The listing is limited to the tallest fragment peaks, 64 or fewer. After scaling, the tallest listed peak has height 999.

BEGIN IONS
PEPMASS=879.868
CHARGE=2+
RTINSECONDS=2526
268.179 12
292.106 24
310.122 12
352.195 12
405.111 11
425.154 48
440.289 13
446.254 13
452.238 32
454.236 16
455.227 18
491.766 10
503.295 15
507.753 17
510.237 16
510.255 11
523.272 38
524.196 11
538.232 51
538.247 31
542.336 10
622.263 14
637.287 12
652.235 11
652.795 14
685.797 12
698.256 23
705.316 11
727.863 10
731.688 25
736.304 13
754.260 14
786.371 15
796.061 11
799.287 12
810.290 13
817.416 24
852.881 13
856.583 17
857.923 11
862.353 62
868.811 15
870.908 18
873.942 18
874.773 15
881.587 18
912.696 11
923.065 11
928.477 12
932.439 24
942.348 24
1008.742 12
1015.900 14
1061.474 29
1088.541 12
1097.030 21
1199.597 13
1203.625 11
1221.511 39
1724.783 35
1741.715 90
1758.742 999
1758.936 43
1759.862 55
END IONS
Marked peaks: {"b3-18": 292.106, "b3": 310.122, "b4": 425.154, "y3": 452.238, "a5": 510.237, "y4": 523.272, "b5": 538.232, "b6": 698.256, "y6": 817.416, "y7": 932.439, "b8": 942.348, "y8": 1061.474, "y9": 1221.511, "precursor": 1758.742}
Best match: GHDDLC(+57.02)EDFFAYNR
P(correct): 0.90
Alternative assignments: none in contention
Molecular formula: C76H103N21O26S
Calculated mass: 1757.7104 Da
Explained intensity: 60%
Bonds covered: 8 of 13
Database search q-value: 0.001
Observed mass: 1757.721 Da

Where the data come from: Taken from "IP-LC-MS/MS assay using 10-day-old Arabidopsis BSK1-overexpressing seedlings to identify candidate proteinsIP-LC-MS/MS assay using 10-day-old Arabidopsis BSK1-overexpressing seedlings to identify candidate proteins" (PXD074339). Sampled organism(s): Arabidopsis thaliana. Digestion of the proteins employed trypsin. Data were collected with CID fragmentation on timsTOF Pro.